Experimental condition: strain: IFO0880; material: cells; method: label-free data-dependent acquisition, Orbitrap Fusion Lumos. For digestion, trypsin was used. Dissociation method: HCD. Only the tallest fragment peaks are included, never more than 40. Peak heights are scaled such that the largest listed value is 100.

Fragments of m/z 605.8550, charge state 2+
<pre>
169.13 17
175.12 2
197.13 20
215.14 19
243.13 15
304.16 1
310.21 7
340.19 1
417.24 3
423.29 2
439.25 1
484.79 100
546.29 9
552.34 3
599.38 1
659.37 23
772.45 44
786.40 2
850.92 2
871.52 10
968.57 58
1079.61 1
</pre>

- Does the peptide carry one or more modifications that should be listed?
  The answer is no.

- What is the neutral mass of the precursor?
  Evaluating 2 × (m/z − 1.00728) gives 1209.695 Da.

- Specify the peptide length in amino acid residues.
  It contains 10 residues.

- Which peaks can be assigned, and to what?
  175.12 y1 +R, 304.16 y2 +E, 417.24 y3 +L, 546.29 y4 +E, 659.37 y5 +L, 772.45 y6 +I, 871.52 y7 +V, 968.57 y8 +P, 484.79 y8(2+), 243.13 b2 +LE, 340.19 b3 +P, 439.25 b4 +V, 552.34 b5 +I, 1079.61 y9-18, 215.14 a2, 169.13 internal PV-28, 197.13 internal PV, 310.21 internal PVI, 423.29 internal PVIL

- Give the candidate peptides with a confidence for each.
  * LEPVILELER, high